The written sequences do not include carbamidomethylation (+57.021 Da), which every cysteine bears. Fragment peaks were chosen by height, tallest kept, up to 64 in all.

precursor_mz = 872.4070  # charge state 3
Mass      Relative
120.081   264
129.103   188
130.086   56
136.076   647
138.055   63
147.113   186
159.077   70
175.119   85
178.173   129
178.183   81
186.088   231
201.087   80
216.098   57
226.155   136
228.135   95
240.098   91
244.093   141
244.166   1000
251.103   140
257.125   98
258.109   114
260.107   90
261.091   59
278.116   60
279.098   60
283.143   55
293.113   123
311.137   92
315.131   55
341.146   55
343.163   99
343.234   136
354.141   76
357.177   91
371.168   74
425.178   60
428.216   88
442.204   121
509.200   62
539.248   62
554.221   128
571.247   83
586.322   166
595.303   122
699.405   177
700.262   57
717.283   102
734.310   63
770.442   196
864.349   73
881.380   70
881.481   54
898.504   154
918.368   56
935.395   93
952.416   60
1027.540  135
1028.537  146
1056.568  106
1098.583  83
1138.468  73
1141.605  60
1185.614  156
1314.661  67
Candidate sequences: {"ANANAEYFAADYESAEQALNEVPK": "98%"}
Bonds covered: 19 of 23
Fragment assignments:
mz,ion
120.08,imm. F
129.10,y_1-H2O
130.09,y_1-NH3
136.08,imm. Y
147.11,y_1
159.08,SA internal
186.09,b_2
201.09,AE internal
216.10,NE-CO internal
226.16,y_2-H2O
228.14,LN internal
240.10,b_3-NH3
244.09,NE internal
244.17,y_2
251.10,DY-CO internal
257.13,b_3
258.11,EQ internal
279.10,DY internal
283.14,YF-CO internal
293.11,EY internal
311.14,YF internal
315.13,NAE internal
343.16,NEV internal
343.23,y_3
354.14,b_4-NH3
357.18,LNE internal
371.17,b_4
425.18,b_5-NH3
428.22,ALNE internal
442.20,b_5
554.22,b_6-NH3
571.25,b_6
586.32,y_5
699.41,y_6
717.28,b_7-NH3
734.31,b_7
770.44,y_7
864.35,b_8-NH3
881.38,b_8
881.48,y_8-NH3
898.50,y_8
935.40,b_9-NH3
952.42,b_9
1027.54,y_9
1028.54,y_9 isotope
1098.58,y_10
1185.61,y_11
1314.66,y_12

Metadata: The sample was digested using trypsin. The spectra come from Orbitrap Fusion Lumos, and fragmentation was by HCD.